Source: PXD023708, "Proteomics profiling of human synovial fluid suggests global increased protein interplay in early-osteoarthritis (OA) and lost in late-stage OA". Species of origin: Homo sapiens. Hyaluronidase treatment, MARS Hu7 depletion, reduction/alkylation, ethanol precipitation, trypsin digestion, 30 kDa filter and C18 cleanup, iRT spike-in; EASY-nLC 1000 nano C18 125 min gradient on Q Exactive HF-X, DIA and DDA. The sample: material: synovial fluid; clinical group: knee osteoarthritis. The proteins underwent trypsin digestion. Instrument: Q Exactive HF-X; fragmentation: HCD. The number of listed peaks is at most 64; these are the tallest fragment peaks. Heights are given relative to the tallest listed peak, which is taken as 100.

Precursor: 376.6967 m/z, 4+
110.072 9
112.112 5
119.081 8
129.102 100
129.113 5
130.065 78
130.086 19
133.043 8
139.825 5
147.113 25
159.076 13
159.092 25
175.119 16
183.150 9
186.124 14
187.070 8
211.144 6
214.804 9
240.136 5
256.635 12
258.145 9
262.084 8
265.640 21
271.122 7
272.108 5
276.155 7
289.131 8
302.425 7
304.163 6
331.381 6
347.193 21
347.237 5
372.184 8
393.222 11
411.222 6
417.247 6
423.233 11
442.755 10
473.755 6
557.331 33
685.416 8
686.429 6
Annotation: 147.113 is y1, 276.155 is y2, 347.193 is y3, 557.331 is y5, 685.416 is y6, 423.233 is y7^2, 473.755 is y8^2, 186.124 is b2, 372.184 is b4, 129.102 is y1-H2O, 130.086 is y1-NH3, 258.145 is y2-H2O, 271.122 is b5-NH3^2, 411.222 is internal PIAE, 133.043 is Imm-C(cam), 159.092 is Imm-W
Best match: GKGEWTC(cam)KPIAEK [firm]
Molecular formula: C66H106N18O20S | Precursor error: +1.7 ppm | Explained intensity: 52% | Species: Homo sapiens | Stretches of unproven order: G1-K2, G3-E4, P9-I10